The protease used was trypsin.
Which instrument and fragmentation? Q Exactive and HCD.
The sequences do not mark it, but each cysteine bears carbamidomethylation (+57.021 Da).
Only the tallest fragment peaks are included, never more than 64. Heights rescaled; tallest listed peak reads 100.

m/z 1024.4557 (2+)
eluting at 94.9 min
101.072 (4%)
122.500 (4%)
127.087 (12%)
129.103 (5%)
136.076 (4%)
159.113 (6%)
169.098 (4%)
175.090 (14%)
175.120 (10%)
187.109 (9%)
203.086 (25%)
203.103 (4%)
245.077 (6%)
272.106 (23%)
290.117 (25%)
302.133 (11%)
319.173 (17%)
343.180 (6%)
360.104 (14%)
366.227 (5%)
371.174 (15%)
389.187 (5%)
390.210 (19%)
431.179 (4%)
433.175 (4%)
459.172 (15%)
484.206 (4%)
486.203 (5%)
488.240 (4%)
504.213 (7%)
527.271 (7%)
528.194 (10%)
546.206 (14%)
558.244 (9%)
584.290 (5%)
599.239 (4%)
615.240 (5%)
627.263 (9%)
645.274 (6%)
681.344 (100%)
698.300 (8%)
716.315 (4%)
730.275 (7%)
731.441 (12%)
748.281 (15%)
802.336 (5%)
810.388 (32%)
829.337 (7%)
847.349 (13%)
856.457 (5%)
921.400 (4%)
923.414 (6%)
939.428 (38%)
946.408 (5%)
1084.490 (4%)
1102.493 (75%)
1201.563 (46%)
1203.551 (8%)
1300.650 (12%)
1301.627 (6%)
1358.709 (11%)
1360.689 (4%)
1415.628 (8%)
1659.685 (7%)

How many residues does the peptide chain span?
The peptide is 19 residues long.

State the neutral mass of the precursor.
Take the m/z, subtract 1.00728, multiply what remains by 2, and you get 2046.897 Da.

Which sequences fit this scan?
AMSVDEDVVYEEPGHAGSR [0.99]

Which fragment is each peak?
m/z 136.08: immonium Y
m/z 159.11: int(SV-CO)
m/z 169.10: int(SV-H2O)
m/z 175.09: a2
m/z 175.12: y1
m/z 187.11: int(SV)
m/z 203.09: b2
m/z 245.08: int(DE)
m/z 272.11: b3-H2O
m/z 290.12: b3
m/z 302.13: int(SVD)
m/z 319.17: y3
m/z 360.10: int(DED)
m/z 371.17: b4-H2O
m/z 389.19: b4
m/z 390.21: y4
m/z 431.18: int(SVDE)
m/z 433.18: int(MSVD)
m/z 459.17: int(VDED)
m/z 486.20: b5-H2O
m/z 504.21: b5
m/z 527.27: y5
m/z 584.29: y6
m/z 615.24: b6-H2O
m/z 681.34: y7
m/z 730.28: b7-H2O
m/z 748.28: b7
m/z 810.39: y8
m/z 829.34: b8-H2O
m/z 847.35: b8
m/z 923.41: y17^2
m/z 939.43: y9
m/z 946.41: b9
m/z 1084.49: y10-H2O
m/z 1102.49: y10
m/z 1201.56: y11

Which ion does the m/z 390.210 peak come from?
What appears at m/z 390.210 is y4, namely the last 4 residues (AGSR), charge 1+.

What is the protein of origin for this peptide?
Myb-like domain-containing protein (AXG93_1712s1700, A0A176VYY8), residues 253 to 271 (other genes whose proteins hold it: 1).